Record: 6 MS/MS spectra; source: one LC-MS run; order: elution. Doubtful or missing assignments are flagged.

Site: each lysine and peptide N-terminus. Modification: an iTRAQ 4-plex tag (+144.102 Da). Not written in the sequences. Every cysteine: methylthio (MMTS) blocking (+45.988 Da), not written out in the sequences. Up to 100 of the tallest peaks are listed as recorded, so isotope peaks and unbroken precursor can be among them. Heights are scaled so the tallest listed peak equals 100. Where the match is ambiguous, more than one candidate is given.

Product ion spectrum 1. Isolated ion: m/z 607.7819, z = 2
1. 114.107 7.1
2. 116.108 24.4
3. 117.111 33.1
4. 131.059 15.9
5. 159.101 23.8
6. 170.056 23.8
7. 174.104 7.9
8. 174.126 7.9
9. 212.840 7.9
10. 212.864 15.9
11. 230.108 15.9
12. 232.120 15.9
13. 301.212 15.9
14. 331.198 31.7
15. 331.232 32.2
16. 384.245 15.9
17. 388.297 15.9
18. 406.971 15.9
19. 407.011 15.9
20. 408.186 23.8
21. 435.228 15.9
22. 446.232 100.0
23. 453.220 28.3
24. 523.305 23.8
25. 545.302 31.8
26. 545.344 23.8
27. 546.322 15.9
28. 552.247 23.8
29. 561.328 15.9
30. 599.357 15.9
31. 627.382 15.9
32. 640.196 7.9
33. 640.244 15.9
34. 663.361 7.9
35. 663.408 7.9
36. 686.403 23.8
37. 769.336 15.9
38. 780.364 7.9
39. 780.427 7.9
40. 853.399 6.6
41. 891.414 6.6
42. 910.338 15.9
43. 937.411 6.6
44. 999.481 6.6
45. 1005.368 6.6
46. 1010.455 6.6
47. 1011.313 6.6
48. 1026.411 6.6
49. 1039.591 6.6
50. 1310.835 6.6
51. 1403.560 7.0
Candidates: unassigned

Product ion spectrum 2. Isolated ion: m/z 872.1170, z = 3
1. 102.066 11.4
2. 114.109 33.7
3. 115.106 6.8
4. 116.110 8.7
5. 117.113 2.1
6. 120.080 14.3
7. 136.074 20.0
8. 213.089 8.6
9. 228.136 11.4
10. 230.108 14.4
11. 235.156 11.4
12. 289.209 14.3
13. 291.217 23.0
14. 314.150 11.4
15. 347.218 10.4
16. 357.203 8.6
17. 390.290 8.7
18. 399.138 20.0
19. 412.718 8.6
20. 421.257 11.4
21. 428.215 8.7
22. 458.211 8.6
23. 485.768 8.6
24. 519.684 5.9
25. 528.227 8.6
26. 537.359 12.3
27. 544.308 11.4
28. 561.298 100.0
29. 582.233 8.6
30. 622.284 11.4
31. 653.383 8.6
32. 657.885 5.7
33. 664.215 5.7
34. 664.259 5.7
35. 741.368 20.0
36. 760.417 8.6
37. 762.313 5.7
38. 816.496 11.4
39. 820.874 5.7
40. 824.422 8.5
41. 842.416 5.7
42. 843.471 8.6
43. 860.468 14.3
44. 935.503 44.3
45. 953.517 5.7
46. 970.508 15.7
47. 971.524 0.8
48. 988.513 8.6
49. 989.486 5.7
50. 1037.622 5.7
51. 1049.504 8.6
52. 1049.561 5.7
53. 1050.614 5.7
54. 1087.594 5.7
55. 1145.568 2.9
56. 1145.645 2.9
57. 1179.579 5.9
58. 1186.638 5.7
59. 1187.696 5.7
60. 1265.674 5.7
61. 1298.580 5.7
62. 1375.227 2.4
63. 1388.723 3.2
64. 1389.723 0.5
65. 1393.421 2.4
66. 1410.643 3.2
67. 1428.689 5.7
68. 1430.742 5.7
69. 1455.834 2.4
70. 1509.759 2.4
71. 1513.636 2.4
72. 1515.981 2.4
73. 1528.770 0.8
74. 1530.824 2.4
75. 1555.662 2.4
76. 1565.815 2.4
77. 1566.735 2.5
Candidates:
#1 TTVDPTTQVVYSENPDADFVK, strong
Explained peaks:
m/z 291.22: y1
m/z 390.29: y2
m/z 537.36: y3
m/z 935.50: y7
m/z 1049.56: y8
m/z 1428.69: y11
m/z 561.30: b4
m/z 860.47: b7
m/z 988.51: b8
m/z 1087.59: b9
m/z 1186.64: b10
m/z 1565.82: b13
m/z 1410.64: y11-H2O
m/z 1509.76: y12-H2O
m/z 970.51: b8-H2O
m/z 428.22: PTTQ internal
m/z 120.08: immonium F
m/z 136.07: immonium Y
m/z 114.11: reporter ion
m/z 115.11: reporter ion
m/z 116.11: reporter ion
m/z 117.11: reporter ion

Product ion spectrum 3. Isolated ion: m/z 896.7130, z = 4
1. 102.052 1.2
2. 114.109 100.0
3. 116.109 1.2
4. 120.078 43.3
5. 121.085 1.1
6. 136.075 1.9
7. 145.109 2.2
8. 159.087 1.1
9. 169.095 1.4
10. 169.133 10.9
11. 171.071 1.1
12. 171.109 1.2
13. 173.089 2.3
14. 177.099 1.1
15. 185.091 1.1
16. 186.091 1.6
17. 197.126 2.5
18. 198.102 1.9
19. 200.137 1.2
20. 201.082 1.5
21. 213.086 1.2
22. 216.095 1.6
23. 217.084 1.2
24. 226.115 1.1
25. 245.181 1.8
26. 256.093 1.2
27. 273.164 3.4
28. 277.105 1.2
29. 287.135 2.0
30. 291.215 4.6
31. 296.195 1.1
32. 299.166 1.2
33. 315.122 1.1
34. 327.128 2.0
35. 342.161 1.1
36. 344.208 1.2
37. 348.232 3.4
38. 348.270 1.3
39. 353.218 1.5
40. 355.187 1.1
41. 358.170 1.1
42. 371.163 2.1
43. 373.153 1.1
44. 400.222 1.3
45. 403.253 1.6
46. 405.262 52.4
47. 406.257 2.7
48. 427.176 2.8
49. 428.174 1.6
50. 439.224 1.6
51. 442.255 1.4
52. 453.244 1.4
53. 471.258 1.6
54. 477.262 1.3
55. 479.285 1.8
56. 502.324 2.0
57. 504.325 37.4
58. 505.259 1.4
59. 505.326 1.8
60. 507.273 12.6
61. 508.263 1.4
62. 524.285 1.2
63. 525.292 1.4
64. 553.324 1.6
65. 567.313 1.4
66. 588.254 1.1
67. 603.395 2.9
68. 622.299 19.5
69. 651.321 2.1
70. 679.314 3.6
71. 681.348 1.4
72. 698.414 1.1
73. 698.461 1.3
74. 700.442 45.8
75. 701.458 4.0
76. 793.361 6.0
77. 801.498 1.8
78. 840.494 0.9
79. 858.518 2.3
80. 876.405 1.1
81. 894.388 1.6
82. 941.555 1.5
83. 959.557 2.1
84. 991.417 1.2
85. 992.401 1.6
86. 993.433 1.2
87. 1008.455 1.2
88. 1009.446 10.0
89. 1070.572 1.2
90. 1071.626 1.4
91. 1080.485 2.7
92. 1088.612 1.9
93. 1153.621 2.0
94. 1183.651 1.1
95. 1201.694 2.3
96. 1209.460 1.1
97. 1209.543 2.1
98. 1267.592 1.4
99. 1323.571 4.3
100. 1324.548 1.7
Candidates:
#1 QAYNGNTDAEGGFESGAVATANILETGTPVVGGK, strong
Explained peaks:
m/z 291.22: y1
m/z 348.23: y2
m/z 405.26: y3
m/z 504.33: y4
m/z 603.40: y5
m/z 700.44: y6
m/z 801.50: y7
m/z 858.52: y8
m/z 959.56: y9
m/z 1088.61: y10
m/z 1201.69: y11
m/z 273.16: b1
m/z 344.21: b2
m/z 507.27: b3
m/z 1008.46: b8
m/z 840.49: y8-H2O
m/z 941.56: y9-H2O
m/z 876.41: b7-NH3
m/z 991.42: b8-NH3
m/z 217.08: TD internal
m/z 287.14: TAN internal
m/z 296.20: PVV internal
m/z 353.22: PVVG internal
m/z 358.17: ATAN internal
m/z 400.22: TANI internal
m/z 120.08: immonium F
m/z 136.08: immonium Y
m/z 145.11: whole tag
m/z 114.11: reporter ion
m/z 116.11: reporter ion
m/z 505.33: y4 M+1

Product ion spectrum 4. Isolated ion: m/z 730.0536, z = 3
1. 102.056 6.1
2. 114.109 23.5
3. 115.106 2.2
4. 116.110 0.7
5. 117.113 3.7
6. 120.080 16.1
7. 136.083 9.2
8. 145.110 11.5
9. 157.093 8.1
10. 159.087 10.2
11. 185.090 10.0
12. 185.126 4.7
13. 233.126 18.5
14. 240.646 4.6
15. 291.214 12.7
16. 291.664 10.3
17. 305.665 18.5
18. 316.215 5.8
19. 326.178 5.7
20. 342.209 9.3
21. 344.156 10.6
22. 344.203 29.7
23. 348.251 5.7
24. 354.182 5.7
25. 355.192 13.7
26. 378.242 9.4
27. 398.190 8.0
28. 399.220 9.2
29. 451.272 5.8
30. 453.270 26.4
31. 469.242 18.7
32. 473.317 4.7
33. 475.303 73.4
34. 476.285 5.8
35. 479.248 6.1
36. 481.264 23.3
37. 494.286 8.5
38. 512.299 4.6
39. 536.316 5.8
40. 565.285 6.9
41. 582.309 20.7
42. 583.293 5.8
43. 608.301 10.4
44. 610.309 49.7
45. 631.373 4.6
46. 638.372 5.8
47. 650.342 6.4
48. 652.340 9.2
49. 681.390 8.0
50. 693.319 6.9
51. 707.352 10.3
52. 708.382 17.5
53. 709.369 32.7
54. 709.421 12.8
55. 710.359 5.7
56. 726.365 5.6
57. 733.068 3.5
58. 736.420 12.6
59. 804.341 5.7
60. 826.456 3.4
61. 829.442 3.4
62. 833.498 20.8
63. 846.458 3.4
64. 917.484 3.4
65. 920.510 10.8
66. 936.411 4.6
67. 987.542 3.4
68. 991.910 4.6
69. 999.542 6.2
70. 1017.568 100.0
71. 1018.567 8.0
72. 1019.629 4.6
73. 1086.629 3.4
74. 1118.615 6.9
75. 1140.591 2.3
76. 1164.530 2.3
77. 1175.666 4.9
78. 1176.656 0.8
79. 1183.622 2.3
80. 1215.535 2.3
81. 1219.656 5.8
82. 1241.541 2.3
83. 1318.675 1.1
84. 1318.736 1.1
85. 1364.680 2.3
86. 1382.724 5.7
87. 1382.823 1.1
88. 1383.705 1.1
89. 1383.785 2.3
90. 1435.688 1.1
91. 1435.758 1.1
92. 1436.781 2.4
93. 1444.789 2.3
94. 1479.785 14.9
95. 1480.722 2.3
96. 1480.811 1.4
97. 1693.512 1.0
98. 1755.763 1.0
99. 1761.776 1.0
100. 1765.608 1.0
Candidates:
#1 GAAHEVPYTTPSPSLTLFR, very strong
Explained peaks:
m/z 536.32: y4
m/z 736.42: y6
m/z 833.50: y7
m/z 920.51: y8
m/z 1017.57: y9
m/z 1118.62: y10
m/z 1219.66: y11
m/z 1382.72: y12
m/z 1479.79: y13
m/z 344.20: b3
m/z 481.26: b4
m/z 610.31: b5
m/z 709.37: b6
m/z 355.19: b6(2+)
m/z 999.54: y9-H2O
m/z 316.22: a3
m/z 453.27: a4
m/z 582.31: a5
m/z 399.22: PSLT internal
m/z 102.06: immonium E
m/z 120.08: immonium F
m/z 145.11: whole tag
m/z 114.11: reporter ion
m/z 115.11: reporter ion
m/z 116.11: reporter ion
m/z 117.11: reporter ion
m/z 1018.57: y9 M+1

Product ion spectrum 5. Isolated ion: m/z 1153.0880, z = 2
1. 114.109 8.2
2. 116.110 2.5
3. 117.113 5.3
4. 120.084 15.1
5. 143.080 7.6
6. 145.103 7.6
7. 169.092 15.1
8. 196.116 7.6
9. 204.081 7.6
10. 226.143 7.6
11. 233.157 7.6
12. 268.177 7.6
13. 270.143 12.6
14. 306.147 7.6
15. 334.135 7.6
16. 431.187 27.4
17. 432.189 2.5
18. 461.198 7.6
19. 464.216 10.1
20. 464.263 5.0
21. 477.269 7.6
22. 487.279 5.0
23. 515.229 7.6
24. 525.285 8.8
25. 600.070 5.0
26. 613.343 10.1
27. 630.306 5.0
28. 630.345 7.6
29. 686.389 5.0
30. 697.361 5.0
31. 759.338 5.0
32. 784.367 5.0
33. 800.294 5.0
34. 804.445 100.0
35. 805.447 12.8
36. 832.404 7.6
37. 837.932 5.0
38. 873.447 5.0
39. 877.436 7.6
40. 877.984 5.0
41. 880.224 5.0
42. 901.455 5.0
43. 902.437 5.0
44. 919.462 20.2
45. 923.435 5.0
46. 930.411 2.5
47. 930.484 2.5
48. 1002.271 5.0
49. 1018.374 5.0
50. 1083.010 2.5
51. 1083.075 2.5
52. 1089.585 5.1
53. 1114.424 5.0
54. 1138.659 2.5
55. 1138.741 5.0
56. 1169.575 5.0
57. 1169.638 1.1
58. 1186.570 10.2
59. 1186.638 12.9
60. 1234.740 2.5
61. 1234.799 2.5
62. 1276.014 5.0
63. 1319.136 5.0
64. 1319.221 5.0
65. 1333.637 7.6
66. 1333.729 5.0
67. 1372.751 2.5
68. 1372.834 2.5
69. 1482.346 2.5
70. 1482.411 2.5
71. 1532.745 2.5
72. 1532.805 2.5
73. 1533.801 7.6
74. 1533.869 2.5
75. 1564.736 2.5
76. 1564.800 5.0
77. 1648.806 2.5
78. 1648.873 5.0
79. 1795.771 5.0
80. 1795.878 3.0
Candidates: unassigned

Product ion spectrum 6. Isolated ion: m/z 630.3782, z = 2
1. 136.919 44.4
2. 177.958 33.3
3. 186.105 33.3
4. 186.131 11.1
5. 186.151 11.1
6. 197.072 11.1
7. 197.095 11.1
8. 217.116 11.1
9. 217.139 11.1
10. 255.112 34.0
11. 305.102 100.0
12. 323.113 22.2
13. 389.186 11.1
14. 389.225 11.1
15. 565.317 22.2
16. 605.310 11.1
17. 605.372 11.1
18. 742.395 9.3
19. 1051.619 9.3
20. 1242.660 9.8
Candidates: no reliable match

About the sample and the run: The biological material was derived from Corchorus olitorius. Recorded for this sample: run type: fraction series; material: seedling extracellular matrix; extract: CaCl2-extracted cell wall proteins; itraq mix: uninfected control (114), Macrophomina phaseolina infected 24 h (115), 48 h (116), 96 h (117); fraction: SCX fraction 3. Protein digestion was performed with trypsin. Recorded on TripleTOF 6600.